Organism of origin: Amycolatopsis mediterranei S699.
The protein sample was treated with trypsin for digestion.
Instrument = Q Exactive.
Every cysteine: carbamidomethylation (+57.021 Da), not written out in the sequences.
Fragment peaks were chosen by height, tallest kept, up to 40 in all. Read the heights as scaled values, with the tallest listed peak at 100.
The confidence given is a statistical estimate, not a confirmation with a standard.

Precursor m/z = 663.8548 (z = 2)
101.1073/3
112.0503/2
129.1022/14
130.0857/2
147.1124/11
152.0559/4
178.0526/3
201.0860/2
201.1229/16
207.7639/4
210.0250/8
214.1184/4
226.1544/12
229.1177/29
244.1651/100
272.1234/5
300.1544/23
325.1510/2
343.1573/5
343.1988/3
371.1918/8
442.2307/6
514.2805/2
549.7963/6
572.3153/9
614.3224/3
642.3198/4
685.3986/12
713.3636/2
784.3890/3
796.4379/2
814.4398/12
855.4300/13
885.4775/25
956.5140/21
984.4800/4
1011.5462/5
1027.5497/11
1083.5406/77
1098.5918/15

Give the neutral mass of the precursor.
That works out to 1325.695 Da: (m/z − 1.00728) × 2.

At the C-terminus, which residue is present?
K, that is, lysine.

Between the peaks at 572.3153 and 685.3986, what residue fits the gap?
The spacing of 113.0833 matches leucine or isoleucine (L/I), whose residue mass is 113.0841.

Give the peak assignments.
  147.1124 y1
  244.1651 y2
  572.3153 y5
  685.3986 y6
  343.1988 y6^2
  814.4398 y7
  885.4775 y8
  956.5140 y9
  1027.5497 y10
  514.2805 y10^2
  1098.5918 y11
  549.7963 y11^2
  614.3224 y12^2
  229.1177 b2
  300.1544 b3
  371.1918 b4
  442.2307 b5
  1083.5406 b11
  129.1022 y1-H2O
  130.0857 y1-NH3
  226.1544 y2-H2O
  201.1229 a2
  201.0860 int. EA
  214.1184 int. AAA
  272.1234 int. EAA
  101.1073 immonium K

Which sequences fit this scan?
VEAAAAEIGRDPK
Match probability: 99%